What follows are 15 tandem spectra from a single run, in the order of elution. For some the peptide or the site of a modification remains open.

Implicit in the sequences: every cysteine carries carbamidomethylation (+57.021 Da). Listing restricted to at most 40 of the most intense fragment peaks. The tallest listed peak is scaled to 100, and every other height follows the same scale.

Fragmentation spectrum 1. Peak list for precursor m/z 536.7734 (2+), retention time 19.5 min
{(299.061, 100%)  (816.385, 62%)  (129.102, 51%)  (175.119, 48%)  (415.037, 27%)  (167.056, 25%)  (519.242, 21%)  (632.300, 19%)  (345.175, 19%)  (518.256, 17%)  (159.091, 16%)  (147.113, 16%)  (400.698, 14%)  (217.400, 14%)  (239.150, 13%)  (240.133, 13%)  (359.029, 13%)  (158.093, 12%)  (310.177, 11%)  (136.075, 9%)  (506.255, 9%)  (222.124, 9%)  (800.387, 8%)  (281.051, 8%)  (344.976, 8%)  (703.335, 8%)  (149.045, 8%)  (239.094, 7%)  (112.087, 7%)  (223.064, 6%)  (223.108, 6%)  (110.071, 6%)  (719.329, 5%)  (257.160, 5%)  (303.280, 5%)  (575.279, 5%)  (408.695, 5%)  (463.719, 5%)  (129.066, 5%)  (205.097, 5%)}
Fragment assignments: y7 (816.385); y1 (175.119); y5 (632.300); y4 (518.256); b2-H2O (239.150); b2-NH3 (240.133); y1-NH3 (158.093); imm. R-NH3 (112.087); y6 (719.329); b2 (257.160); y7 2+ (408.695); y8-H2O 2+ (463.719)
Call: KQPSNN[Deamidated]LDR
Chance of being right: 0.80
Alternative assignments: KQPSN[Deamidated]NLDR (0.05)
Same sequence; the site is what is uncertain.
Neutral mass: 1071.532 Da

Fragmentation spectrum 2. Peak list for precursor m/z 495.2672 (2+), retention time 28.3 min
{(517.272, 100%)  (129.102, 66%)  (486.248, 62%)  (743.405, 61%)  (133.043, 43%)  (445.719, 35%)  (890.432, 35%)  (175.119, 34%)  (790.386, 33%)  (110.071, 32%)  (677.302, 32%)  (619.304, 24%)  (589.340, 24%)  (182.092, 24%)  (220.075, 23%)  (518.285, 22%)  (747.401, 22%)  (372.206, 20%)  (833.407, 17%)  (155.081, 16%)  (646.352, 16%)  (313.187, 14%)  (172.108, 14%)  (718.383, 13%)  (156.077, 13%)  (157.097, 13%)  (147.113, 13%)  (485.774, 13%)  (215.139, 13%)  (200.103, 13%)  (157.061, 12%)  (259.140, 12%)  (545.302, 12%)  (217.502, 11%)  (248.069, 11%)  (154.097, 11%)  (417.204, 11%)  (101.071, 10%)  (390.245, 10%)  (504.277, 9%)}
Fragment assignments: y1 (175.119); y5 (619.304); y6 (747.401); a2 (215.139); y2-NH3 (259.140); y4 (504.277)
Call: ELKDEVTR
Chance of being right: 0.85
Alternative assignments: none of these (0.15)
Mass error: +0.9 ppm | Intensity explained: 12% | Neutral mass: 988.520 Da

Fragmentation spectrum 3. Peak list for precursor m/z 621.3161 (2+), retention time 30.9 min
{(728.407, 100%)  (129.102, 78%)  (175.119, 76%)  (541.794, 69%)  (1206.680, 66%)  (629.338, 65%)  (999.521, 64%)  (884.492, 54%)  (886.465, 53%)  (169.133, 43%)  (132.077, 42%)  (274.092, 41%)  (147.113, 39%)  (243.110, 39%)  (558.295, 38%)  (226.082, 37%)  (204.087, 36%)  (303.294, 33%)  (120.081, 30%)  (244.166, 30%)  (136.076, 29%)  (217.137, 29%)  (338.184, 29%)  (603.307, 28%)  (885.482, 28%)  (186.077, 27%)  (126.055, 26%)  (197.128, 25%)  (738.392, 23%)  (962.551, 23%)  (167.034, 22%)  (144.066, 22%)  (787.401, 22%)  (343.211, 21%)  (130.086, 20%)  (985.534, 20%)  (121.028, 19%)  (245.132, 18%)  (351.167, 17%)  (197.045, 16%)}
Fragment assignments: y7 (728.407); y1 (175.119); y6 (629.338); y10 (999.521); y9 (884.492); b2 (243.110); y5 (558.295); b2-NH3 (226.082); y3 (343.211)
Call: NQDGVVASQPAR
Chance of being right: 0.99
Alternative assignments: none in contention
Mass error: +1.3 ppm | Intensity explained: 33% | Neutral mass: 1240.618 Da | Termini: one end was not made by the enzyme

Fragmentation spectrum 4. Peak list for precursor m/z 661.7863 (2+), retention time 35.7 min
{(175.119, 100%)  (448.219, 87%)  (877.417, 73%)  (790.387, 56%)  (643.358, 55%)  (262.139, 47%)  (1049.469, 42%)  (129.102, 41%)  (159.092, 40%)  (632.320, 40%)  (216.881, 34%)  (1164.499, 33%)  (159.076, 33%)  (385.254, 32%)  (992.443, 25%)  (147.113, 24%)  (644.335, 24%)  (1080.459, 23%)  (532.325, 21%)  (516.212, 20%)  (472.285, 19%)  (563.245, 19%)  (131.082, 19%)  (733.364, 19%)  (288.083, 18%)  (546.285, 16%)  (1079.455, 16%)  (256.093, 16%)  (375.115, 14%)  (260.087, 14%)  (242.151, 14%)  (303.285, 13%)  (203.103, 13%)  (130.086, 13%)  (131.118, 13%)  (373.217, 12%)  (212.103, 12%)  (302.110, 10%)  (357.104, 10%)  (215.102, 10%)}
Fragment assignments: y1 (175.119); y8 (877.417); y7 (790.387); y10 (1049.469); y5 (632.320); y11 (1164.499); b2 (159.076); y3 (385.254); y9 (992.443); y4 (472.285); a2 (131.082); y6 (733.364); int DGD (288.083); b3-H2O (256.093); int SDGD (375.115); int SDG (260.087)
Call: ASDGDSGTCSPLR
Chance of being right: 0.99
Alternative assignments: none in contention
Mass error: +0.9 ppm | Intensity explained: 49% | Neutral mass: 1321.558 Da | Termini: one end was not made by the enzyme

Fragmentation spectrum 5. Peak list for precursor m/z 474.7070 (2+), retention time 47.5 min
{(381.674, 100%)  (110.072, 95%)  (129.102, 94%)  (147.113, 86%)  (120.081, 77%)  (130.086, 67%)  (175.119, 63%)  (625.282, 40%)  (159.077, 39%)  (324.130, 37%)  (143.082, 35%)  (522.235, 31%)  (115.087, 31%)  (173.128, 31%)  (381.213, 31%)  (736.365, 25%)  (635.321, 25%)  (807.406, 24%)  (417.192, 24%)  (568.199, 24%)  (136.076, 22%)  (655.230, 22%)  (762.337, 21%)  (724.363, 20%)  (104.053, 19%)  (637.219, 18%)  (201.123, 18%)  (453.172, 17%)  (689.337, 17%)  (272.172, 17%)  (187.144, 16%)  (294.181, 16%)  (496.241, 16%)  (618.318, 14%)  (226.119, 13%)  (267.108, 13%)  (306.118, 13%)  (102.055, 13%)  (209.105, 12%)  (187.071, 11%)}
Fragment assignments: y6 2+ (381.674); imm. H (110.072); y1-H2O (129.102); y1 (147.113); imm. F (120.081); y1-NH3 (130.086); y5 (625.282); a2 (159.077); b3 (324.130); y3 (381.213); y7 2+ (417.192); b5 (568.199); b6 (655.230); y6 (762.337); b6-H2O (637.219); b4 (453.172); y2 (294.181); y4 (496.241); int HE (267.108); b3-H2O (306.118); imm. E (102.055); int AH (209.105); b2 (187.071)
Call: DAHEDSFK
Chance of being right: 0.99
Alternative assignments: none in contention
Mass error: +1.0 ppm | Intensity explained: 68% | Neutral mass: 947.399 Da | Termini: one end was not made by the enzyme

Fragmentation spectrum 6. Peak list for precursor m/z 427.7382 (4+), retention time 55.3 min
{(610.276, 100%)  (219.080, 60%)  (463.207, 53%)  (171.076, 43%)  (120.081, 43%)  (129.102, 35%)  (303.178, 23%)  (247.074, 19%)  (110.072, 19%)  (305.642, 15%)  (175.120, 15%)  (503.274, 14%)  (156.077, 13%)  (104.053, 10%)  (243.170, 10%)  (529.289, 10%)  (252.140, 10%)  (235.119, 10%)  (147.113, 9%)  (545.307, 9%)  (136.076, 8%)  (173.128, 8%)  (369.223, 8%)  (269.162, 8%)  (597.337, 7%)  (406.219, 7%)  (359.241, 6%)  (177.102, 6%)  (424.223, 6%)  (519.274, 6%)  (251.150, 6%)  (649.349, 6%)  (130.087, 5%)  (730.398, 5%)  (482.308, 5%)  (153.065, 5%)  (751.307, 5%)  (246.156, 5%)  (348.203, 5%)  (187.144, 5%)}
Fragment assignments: imm. H (110.072); y4 (503.274); y1 (156.077); y4 2+ (252.140); y3 3+ (136.076); y2 (269.162); y3 (406.219); b8-H2O 2+ (424.223); y2-H2O (251.150); y6 (730.398)
Call: NSKPVHTTILNPHIH
Chance of being right: 0.85
Alternative assignments: none of these (0.15)
Mass error: +1.2 ppm | Intensity explained: 15% | Neutral mass: 1706.924 Da | Termini: one end was not made by the enzyme

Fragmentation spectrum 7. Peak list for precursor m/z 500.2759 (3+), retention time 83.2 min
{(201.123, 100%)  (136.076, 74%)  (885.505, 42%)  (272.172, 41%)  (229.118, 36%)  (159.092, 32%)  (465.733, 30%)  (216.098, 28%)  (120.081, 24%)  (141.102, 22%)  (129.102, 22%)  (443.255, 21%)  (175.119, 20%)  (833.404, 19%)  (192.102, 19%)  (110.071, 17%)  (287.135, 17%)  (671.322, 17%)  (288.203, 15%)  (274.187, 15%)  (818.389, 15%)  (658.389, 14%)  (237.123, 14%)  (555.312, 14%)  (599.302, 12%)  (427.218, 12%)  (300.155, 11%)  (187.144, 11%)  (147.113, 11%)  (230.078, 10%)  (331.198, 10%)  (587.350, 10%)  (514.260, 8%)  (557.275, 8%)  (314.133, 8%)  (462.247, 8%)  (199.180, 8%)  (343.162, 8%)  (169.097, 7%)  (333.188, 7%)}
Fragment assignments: a2 (201.123); y8 (885.505); b2 (229.118); int ASG (216.098); y1-H2O (129.102); y8 2+ (443.255); int ASGA (287.135); int PTN[Deamidated]LK (555.312); int PTN[Deamidated]L (427.218); b3 (300.155); y1 (147.113); y3 (331.198); int PTN[Deamidated] (314.133)
Call: DLASGAVPTN[Deamidated]LKPSK
Chance of being right: 0.75
Alternative assignments: none of these (0.25)
Neutral mass: 1497.806 Da

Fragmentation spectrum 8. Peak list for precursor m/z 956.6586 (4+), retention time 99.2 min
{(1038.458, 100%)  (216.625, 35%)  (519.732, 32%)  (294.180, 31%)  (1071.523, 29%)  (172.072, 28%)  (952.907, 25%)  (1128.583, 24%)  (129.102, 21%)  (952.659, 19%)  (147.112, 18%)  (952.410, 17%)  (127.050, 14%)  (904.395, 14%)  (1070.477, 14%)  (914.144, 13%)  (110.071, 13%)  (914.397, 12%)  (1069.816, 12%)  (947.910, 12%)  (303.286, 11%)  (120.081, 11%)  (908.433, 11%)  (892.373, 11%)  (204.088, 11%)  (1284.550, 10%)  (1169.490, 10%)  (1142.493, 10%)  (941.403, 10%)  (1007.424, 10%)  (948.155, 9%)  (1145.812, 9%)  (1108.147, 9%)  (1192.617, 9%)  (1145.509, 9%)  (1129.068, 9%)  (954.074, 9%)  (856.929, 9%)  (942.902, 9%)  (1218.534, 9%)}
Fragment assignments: y9 (1038.458); y9 2+ (519.732); y2 (294.180); b2 (172.072); parent-NH3 4+ M+2 (952.907); y1-H2O (129.102); parent-NH3 4+ M+1 (952.659); y1 (147.112); parent-NH3 4+ (952.410); imm. H (110.071); y27 3+ (1069.816); imm. F (120.081); y10 (1169.490); b20 2+ (1142.493); y8 (941.403); y17 2+ (1007.424); y28 3+ (1108.147); y24 3+ (954.074); y16 2+ (942.902)
Call: GNSDQDSFLHEN[Deamidated]SLHQEESQKENMPCGETAEFK
Chance of being right: 0.55
Alternative assignments: GNSDQDSFLHENSLHQEESQKEN[Deamidated]MPCGETAEFK (0.10); GNSDQDSFLHENSLHQ[Deamidated]EESQKENMPCGETAEFK (0.05); GNSDQ[Deamidated]DSFLHENSLHQEESQKENMPCGETAEFK (0.05); none of these (0.25)
Same sequence; the site is what is uncertain.
Neutral mass: 3822.605 Da

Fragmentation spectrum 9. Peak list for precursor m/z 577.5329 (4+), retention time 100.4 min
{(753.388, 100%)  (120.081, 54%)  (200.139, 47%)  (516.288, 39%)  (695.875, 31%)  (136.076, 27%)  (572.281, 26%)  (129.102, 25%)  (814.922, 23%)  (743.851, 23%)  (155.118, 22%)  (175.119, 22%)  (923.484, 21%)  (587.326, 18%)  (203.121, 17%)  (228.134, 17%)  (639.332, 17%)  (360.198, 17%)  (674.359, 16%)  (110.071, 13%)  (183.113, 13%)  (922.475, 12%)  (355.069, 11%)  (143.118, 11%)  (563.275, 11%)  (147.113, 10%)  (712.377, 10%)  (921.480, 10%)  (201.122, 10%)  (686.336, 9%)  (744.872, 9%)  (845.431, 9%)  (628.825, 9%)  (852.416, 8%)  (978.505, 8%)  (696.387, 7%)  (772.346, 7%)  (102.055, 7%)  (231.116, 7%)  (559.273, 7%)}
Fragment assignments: none made
Call: unknown
Neutral mass: 2306.102 Da

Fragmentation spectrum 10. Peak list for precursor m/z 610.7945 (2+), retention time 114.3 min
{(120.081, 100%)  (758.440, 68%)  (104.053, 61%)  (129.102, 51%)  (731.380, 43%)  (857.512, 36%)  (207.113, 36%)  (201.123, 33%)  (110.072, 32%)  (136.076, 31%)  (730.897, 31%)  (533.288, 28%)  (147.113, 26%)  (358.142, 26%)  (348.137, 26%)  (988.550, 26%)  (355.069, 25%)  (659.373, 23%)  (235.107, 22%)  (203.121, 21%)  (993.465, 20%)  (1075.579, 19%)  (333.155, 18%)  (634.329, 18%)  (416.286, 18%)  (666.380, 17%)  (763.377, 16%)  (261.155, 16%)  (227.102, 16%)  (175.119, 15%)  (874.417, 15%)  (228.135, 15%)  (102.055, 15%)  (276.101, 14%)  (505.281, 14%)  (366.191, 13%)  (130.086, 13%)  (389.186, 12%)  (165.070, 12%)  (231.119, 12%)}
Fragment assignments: imm. M (104.053); y1-H2O (129.102); y1 (147.113); y8 (993.465); y5 (634.329); y6 (763.377); y7-H2O (874.417); b2 (228.135); imm. E (102.055); y4 (505.281); y1-NH3 (130.086)
Call: NLTEEEINMK
Chance of being right: 0.90
Alternative assignments: none in contention
Mass error: -0.8 ppm | Intensity explained: 25% | Neutral mass: 1219.574 Da | Termini: one end was not made by the enzyme

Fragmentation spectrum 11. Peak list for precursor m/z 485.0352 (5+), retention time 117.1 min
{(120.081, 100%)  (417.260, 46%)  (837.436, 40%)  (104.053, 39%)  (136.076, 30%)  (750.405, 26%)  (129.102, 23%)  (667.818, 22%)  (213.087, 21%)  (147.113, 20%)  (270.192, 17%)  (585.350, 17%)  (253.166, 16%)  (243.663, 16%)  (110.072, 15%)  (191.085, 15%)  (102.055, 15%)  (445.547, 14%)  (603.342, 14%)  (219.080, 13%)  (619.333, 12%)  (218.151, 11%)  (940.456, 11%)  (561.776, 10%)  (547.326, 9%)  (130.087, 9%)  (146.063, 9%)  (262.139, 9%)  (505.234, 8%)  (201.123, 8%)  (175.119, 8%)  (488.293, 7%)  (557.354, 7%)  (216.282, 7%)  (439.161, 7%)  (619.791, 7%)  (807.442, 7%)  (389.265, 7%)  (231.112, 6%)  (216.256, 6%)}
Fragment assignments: imm. F (120.081); b3 (417.260); imm. M (104.053); y1-H2O (129.102); y12 2+ (667.818); int PD (213.087); y1 (147.113); b2 (270.192); b5 (585.350); b2-NH3 (253.166); imm. H (110.072); imm. E (102.055); y12 3+ (445.547); y2 (218.151); b8 (940.456); y10 2+ (561.776); y1-NH3 (130.087); y9 2+ (505.234); y2-NH3 (201.123); a5 (557.354); a3 (389.265)
Call: LRFPAED[Dehydrated]EFPDLSAHNNHMAK
Chance of being right: 0.15
Alternative assignments: LRFPAEDE[Dehydrated]FPDLSAHNNHMAK (0.10); LRFPAE[Dehydrated]DEFPDLSAHNNHMAK (0.10); none of these (0.65)
Same sequence; the site is what is uncertain.
Neutral mass: 2420.140 Da

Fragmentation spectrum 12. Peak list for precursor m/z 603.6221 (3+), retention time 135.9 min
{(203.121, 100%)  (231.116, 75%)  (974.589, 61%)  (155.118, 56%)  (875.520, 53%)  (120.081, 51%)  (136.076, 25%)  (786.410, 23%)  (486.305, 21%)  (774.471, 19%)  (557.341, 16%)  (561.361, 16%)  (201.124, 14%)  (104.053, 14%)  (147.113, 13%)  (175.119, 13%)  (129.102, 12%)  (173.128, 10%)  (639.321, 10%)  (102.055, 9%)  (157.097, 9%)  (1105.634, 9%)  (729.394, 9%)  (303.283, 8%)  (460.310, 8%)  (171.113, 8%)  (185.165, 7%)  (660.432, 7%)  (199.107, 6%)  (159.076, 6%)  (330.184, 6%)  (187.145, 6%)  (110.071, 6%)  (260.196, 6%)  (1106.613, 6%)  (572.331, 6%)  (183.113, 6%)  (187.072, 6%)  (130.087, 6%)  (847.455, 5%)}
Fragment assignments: imm. F (120.081); imm. Y (136.076); y1 (175.119); a2 (129.102); imm. E (102.055); b2 (157.097); imm. H (110.071); y4 (572.331); y6 (847.455)
Call: VGEPTYDAEFQHFLR
Chance of being right: 0.45
Alternative assignments: none of these (0.55)
Neutral mass: 1807.844 Da

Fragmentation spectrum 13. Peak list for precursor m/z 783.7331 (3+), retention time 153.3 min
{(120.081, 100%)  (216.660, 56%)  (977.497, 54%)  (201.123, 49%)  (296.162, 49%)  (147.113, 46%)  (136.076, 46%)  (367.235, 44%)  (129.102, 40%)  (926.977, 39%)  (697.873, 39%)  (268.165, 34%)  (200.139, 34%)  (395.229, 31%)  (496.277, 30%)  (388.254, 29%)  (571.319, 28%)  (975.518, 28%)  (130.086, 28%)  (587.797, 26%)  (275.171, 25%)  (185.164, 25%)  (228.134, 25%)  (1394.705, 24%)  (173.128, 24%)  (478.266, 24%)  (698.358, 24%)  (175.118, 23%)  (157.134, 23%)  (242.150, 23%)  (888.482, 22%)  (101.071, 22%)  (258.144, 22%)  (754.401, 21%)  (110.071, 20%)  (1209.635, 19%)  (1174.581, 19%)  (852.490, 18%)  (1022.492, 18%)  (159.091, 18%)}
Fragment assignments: none made
Call: none found
Neutral mass: 2348.177 Da

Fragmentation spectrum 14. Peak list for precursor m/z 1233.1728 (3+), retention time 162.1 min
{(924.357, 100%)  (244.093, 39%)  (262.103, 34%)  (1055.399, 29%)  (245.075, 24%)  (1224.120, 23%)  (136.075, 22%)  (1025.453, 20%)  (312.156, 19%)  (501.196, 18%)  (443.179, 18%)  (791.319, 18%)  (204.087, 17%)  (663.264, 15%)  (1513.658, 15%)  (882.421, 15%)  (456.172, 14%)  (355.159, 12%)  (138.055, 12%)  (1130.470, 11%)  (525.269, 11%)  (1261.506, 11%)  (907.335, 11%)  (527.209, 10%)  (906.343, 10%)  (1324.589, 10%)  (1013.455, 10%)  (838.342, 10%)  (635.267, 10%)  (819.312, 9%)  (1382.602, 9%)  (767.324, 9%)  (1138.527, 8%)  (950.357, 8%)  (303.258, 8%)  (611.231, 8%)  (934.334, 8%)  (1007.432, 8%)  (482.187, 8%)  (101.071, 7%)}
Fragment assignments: y8 (924.357); b2 (244.093); y2 (262.103); y9 (1055.399); y2-NH3 (245.075); imm. Y (136.075); b10 (1025.453); int PVD (312.156); b5 (501.196); int PSEE (443.179); int PSEEGY (663.264); b14 (1513.658); int PDNE (456.172); int PQE (355.159); int PQEGI (525.269); y8-NH3 (907.335); int PDNEA (527.209); y8-H2O (906.343); b13 (1382.602); y5 (611.231); y4 (482.187); imm. Q (101.071)
Call: NEEGAPQEGILEDMPVDPDNEAYEMPSEEGYQD
Chance of being right: 0.90
Alternative assignments: none in contention
Mass error: +2.3 ppm | Intensity explained: 69% | Neutral mass: 3696.497 Da | Termini: one end was not made by the enzyme

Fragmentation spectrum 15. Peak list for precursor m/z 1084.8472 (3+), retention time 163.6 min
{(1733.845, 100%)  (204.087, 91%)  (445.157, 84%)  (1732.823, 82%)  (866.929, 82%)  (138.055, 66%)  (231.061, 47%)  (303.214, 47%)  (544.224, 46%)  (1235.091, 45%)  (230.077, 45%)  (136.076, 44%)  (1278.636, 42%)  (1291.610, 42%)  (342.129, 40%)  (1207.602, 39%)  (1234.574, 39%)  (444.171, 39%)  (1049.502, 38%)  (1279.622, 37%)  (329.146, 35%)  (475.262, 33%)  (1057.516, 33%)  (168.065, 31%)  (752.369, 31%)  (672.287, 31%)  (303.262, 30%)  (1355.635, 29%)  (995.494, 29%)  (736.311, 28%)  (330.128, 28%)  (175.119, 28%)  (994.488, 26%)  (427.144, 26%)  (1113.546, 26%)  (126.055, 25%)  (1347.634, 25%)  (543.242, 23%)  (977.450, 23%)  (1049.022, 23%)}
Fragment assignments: y16 2+ (866.929); y2 (303.214); b2 (230.077); imm. Y (136.076); y12 (1278.636); int PED (342.129); y11 (1207.602); y22 2+ (1234.574); b4 (444.171); b3 (329.146); y4 (475.262); y6 (752.369); b6 (672.287); y24 2+ (1355.635); y8 M+1 (995.494); int DVD (330.128); y8 (994.488); b4-NH3 (427.144); b5 (543.242)
Call: NDVDVQ[Deamidated]IDQESYLPEDIAGGVEIYNGDRK
Chance of being right: 0.30
Alternative assignments: N[Deamidated]DVDVQIDQESYLPEDIAGGVEIYNGDRK (0.30); NDVDVQIDQ[Deamidated]ESYLPEDIAGGVEIYNGDRK (0.10); none of these (0.30)
Same sequence; the site is what is uncertain.
Neutral mass: 3251.520 Da

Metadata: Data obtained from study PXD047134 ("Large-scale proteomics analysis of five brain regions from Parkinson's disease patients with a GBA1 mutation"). Species of origin: Homo sapiens. Recorded for this sample: material: brain tissue; clinical group: idiopathic Parkinson's disease. Proteolysis was carried out with trypsin. Fragmentation was carried out by HCD, with Q Exactive HF as the instrument.